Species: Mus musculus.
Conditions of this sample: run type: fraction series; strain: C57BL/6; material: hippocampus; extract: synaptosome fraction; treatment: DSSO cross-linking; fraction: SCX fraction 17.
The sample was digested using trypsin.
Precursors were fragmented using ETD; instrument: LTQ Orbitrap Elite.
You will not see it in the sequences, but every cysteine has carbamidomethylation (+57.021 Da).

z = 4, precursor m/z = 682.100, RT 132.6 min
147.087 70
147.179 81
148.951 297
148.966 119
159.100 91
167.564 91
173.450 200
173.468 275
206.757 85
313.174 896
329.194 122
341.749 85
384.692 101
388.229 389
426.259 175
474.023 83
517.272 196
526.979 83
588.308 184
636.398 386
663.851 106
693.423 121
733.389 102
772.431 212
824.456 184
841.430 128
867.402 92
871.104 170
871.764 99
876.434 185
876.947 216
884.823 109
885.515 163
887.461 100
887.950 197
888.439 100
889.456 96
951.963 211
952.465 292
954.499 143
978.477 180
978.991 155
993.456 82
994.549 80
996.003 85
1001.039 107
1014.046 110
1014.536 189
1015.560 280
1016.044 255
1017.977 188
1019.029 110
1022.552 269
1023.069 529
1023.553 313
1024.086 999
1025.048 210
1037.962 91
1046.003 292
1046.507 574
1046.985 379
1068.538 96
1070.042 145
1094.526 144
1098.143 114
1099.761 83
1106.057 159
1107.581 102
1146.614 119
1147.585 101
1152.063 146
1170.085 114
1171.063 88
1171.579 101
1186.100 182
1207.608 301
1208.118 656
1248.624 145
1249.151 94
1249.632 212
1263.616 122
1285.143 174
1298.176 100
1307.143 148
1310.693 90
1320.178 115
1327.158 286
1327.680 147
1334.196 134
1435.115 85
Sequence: VDREALALCTDRDLQEMGIPLGPR
Confidence in the match: very strong
Elemental formula: C114H193N35O38S2 | Share of listed intensity explained: 35% | Bonds covered: 14 of 23 | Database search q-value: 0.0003 | Protein's organism: Mus musculus | Neutral mass: 2724.371 Da | Order taken from the database: V1-R3, L6-A7, T10-D11, R12-Q15, I19-P20, G22-P23
Interpreted peaks: 329.194 -> y3+, 159.100 -> z1+, 313.174 -> z3+, 426.259 -> z4+, 636.398 -> z6+, 693.423 -> z7+, 824.456 -> z8+, 733.389 -> z13++, 841.430 -> z15++, 1070.042 -> z19++, 1170.085 -> z21++, 388.229 -> c3+, 517.272 -> c4+, 588.308 -> c5+, 772.431 -> c7+, 885.515 -> c8+, 887.461 -> c15++, 951.963 -> c16++, 1046.003 -> c18++, 1207.608 -> c21++, 952.465 -> c16++ isotope, 1046.507 -> c18++ isotope, 1208.118 -> c21++ isotope